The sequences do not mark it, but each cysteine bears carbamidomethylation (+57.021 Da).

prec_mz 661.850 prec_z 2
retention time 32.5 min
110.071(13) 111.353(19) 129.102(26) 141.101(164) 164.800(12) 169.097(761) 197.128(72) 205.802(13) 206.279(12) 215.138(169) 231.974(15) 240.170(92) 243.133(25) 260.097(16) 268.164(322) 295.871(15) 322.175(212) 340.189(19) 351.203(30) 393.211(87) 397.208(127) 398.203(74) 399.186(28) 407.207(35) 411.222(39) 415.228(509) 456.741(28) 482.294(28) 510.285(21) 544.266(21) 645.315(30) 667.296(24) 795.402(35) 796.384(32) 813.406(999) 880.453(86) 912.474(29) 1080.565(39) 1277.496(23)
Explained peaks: y4 415.228 | y5 544.266 | y6 645.315 | y8 813.406 | y8 2+ 407.207 | y9 912.474 | y9 2+ 456.741 | y11 1080.565 | b2 243.133 | b3 340.189 | b4 411.222 | b5 510.285 | y1-H2O 129.102 | y4-NH3 398.203 | y8-H2O 795.402 | y8-NH3 796.384 | b3-H2O 322.175 | b4-H2O 393.211 | a2 215.138 | a5 482.294 | internal PA-CO 141.101 | internal PA 169.097 | internal VP 197.128 | internal PAV 268.164 | internal PATE 399.186
Sequence: ELPAVPATEPGNK (prob. 99%)
PTMs: none
Chemical formula: C58H95N15O20
Theoretical neutral mass: 1321.6878 Da
Share of listed intensity explained: 88%
Source protein: Spindlin interactor and repressor of chromatin-binding protein (SPINDOC, Q9BUA3)
Location: 200-212
Protein's organism: Homo sapiens
Measured neutral mass: 1321.685 Da
Order not fixed by the main ion series: E1-L2, P6-A7, P10-K13

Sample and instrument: Organism(s): Homo sapiens. Fragmentation | HCD.